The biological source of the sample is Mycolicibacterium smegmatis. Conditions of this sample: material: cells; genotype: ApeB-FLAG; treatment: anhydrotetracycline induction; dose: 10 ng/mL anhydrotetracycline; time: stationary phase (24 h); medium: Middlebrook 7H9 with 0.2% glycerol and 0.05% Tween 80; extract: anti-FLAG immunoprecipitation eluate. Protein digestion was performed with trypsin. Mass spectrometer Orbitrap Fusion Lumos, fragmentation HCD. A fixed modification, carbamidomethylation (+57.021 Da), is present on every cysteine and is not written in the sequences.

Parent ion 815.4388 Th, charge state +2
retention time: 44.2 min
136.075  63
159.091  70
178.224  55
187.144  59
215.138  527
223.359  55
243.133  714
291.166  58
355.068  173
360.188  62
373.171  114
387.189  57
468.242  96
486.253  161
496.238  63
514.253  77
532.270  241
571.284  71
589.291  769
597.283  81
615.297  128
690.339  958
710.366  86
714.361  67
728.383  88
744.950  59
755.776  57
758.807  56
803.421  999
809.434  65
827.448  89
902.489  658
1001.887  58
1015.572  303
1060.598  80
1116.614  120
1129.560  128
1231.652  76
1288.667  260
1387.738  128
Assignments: y3 (291.166) | y6 (532.270) | y7 (589.291) | y8 (690.339) | y9 (803.421) | y10 (902.489) | y11 (1015.572) | y12 (1116.614) | y13 (1231.652) | y14 (1288.667) | y15 (1387.738) | b2 (243.133) | b5 (514.253) | b6 (615.297) | b7 (728.383) | b8 (827.448) | y7-H2O (571.284) | b5-H2O (496.238) | b6-H2O (597.283) | b7-H2O (710.366) | b8-H2O (809.434) | a2 (215.138) | a5 (486.253) | internal VGDT (373.171) | internal GDTL (387.189)
Best candidate: LEVGDTLVITGPSGSGK (secure)
Mods: none; Theoretical neutral mass: 1628.8621 Da; Matched intensity: 86%; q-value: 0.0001; Organism: Mycolicibacterium smegmatis; Neutral mass: 1628.863 Da; Residues the ladder does not order: L1-E2, P12-G14, S15-K17